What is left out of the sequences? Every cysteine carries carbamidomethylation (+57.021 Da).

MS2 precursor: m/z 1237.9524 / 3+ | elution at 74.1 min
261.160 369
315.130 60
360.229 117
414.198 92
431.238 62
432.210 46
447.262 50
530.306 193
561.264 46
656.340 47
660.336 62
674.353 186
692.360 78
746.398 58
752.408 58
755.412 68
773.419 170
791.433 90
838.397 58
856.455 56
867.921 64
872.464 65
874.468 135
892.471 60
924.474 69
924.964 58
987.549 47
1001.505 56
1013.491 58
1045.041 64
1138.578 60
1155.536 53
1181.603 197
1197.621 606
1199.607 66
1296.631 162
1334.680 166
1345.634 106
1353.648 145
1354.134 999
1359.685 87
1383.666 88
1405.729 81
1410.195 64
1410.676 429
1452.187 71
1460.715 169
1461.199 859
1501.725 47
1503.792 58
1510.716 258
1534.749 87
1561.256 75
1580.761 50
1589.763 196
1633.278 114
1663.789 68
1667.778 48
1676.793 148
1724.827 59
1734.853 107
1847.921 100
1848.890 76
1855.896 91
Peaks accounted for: y4 431.238, y5 530.306, y8 872.464, y9 1001.505, y11 1197.621, y12 1334.680, y13 1405.729, y14 1534.749, y15 1663.789, y16 1734.853, y16^2 867.921, y17 1847.921, y17^2 924.474, y19^2 1045.041, y22^2 1181.603, y24^2 1296.631, y25^2 1354.134, y26^2 1410.676, y27^2 1461.199, y28^2 1510.716, y29^2 1561.256, y30^2 1589.763, y31^2 1633.278, y32^2 1676.793, b2 261.160, b3 360.229, b4 447.262, b7 692.360, b8 791.433, b9 892.471, y25-NH3^2 1345.634, y27-H2O^2 1452.187, y28-H2O^2 1501.725, y30-H2O^2 1580.761, y32-H2O^2 1667.778, b7-H2O 674.353, b8-H2O 773.419, b9-H2O 874.468, b10-H2O 987.549, b33-H2O^2 1724.827
Sequence: IFVSSGTVTIN[Deamidated]DDSSVQILAEEAHPVENLDVNAAR
ID confidence: 90%
Competing matches: IFVSSGTVTINDDSSVQILAEEAHPVENLDVNAAR isolated at M+1, probability 5%
Formula: C159H255N43O59 | Theoretical neutral mass: 3710.8275 Da | Precursor error: +2.1 ppm | Matched intensity: 80% | Cleavages seen: 23 of 34 | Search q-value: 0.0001 | Order not fixed by the main ion series: I1-F2, S14-V16, Q17-I18, P25-V26, N28-D30, N32-R35

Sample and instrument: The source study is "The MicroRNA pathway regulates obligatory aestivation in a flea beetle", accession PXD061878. Organism: Psylliodes chrysocephalus. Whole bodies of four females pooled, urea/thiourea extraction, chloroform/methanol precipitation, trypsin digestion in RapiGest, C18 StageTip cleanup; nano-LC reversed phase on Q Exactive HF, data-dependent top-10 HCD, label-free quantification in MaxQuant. The sample: material: whole body, adult females (pool of 4). Digestion: trypsin. Precursors were fragmented using HCD.